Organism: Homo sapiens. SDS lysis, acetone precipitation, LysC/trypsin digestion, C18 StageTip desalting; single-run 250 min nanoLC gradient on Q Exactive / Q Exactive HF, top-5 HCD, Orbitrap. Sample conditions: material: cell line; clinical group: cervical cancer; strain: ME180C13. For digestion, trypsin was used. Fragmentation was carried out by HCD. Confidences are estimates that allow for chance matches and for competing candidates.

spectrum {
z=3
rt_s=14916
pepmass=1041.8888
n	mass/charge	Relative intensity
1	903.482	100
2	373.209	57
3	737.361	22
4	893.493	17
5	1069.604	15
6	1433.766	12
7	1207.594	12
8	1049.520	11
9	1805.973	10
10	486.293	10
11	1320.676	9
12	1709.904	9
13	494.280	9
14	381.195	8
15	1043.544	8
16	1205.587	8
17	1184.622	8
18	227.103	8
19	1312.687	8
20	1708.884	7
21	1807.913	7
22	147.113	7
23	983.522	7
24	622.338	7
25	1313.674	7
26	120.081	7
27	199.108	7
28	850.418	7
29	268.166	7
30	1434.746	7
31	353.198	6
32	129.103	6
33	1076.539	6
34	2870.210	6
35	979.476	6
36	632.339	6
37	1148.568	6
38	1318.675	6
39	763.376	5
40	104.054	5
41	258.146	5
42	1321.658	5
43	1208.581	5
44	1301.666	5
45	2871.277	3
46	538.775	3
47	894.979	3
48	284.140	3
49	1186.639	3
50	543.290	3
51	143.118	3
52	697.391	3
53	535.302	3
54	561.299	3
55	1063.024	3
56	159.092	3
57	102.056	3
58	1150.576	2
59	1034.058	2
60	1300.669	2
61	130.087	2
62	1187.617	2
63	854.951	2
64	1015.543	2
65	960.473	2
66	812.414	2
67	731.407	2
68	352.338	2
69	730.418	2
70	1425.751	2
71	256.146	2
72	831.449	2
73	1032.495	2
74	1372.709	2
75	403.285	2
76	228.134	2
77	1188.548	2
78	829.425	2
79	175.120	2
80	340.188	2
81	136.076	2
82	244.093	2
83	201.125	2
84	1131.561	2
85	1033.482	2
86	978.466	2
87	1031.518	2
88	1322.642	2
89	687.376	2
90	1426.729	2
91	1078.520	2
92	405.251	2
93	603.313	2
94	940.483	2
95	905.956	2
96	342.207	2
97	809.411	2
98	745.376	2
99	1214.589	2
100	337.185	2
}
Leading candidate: ATLFQAMSQAVGLPPWLQDPELMLLPEK
Reliability: secure
Theoretical neutral mass: 3122.6185 Da
Matched intensity: 67%
Bond coverage: 18 of 27
Organism: Homo sapiens
Measured neutral mass: 3122.645 Da
Annotation: y15++ at 903.482, y3+ at 373.209, int(PPWLQD) at 737.361, y9+ at 1069.604, b10+ at 1049.520, y15+ at 1805.973, y4+ at 486.293, int(PPW) at 381.195, b12+ at 1205.587, y10+ at 1184.622, int(PE) at 227.103, y11+ at 1312.687, y14+ at 1708.884, y1+ at 147.113, int(PPWLQ) at 622.338, imm(F) at 120.081, int(PE-CO) at 199.108, b8+ at 850.418, b3-H2O+ at 268.166, y1-H2O+ at 129.103, b6+ at 632.339, b11+ at 1148.568, b13+ at 1318.675, b7+ at 763.376, imm(M) at 104.054, y2-H2O+ at 258.146, b13-NH3+ at 1301.666, y15-NH3++ at 894.979, int(PW) at 284.140, b5-H2O+ at 543.290, int(PELMLL) at 697.391, y9++ at 535.302, b5+ at 561.299, imm(W) at 159.092, imm(E) at 102.056, b13-H2O+ at 1300.669, y1-NH3+ at 130.087, y14++ at 854.951, b9-H2O+ at 960.473, y6+ at 730.418, y12+ at 1425.751, int(PW-CO) at 256.146, b10-NH3+ at 1032.495, int(AVG) at 228.134, b12-NH3+ at 1188.548, int(PEL) at 340.188, int(QD) at 244.093, b11-NH3+ at 1131.561, b9+ at 978.466, b10-H2O+ at 1031.518, b7-H2O+ at 745.376